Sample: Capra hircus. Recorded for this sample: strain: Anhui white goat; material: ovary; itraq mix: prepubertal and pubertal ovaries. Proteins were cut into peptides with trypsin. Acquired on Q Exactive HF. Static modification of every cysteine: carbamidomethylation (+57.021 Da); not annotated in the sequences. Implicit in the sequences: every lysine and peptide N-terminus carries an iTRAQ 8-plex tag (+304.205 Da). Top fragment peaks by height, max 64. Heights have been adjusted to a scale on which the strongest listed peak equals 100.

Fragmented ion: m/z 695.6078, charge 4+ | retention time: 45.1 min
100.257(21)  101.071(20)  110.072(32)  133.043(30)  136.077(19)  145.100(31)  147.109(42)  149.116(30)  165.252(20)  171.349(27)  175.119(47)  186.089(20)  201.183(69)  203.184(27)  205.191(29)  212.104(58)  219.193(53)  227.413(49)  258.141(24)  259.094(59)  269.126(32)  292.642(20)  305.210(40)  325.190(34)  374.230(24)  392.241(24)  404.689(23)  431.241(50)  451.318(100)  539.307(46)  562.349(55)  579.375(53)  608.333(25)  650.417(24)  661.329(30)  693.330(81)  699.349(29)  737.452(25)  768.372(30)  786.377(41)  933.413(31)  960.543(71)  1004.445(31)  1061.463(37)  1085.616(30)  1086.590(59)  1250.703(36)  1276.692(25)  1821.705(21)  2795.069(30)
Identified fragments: 101.07 = Imm-Q, 133.04 = Imm-C(cam), 269.13 = internal GPN, 325.19 = internal PNL, 392.24 = b1, 451.32 = y1, 539.31 = b2, 562.35 = y2-NH3, 579.38 = y2, 650.42 = y3, 699.35 = b3, 737.45 = y4, 768.37 = b4-H2O, 786.38 = b4, 933.41 = b5, 1004.45 = b6, 1061.46 = b7
Sequence: SFCSM[Oxidation]AGPNLIAIGSSESAQK
Conf.: 0.99
Modified residues: oxidation on M5
Calculated mass: 2778.4142 Da
Bonds covered: 11 of 20
Precursor neutral mass: 2778.402 Da
Residues the ladder does not order: P8-E17